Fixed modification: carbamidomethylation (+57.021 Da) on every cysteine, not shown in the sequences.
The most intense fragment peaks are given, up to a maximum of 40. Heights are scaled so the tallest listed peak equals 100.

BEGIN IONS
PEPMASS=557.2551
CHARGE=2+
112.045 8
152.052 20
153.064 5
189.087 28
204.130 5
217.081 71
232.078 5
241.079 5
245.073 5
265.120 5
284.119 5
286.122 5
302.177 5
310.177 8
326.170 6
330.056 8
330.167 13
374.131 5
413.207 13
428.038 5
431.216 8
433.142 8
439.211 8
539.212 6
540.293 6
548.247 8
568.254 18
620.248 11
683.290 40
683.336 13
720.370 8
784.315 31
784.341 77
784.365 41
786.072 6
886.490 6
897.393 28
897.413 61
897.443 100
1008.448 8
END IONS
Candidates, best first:
1. SEITDEEYK (prob. 99%)
Theoretical neutral mass: 1112.4873 Da; Intensity explained: 51%; Bond coverage: 6 of 8; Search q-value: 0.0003; From protein: Chaperone protein HtpG (htpG, P0A6Z5); Residues: 239-247; Precursor neutral mass: 1112.496 Da; Order not shown by the fragments: S1-E2, Y8-K9
Ions assigned:
310.177  y2
439.211  y3
568.254  y4
683.290  y5
784.341  y6
897.413  y7
217.081  b2
330.167  b3
431.216  b4
1008.448  y8-H2O
413.207  b4-H2O
189.087  a2
302.177  a3
548.247  precursor-H2O²⁺

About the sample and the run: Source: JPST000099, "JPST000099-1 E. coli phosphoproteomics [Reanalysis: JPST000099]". Biological source: Escherichia coli. Sample details: extract: phosphopeptide enrichment. Protease for the digest: trypsin. Acquired on TripleTOF 5600.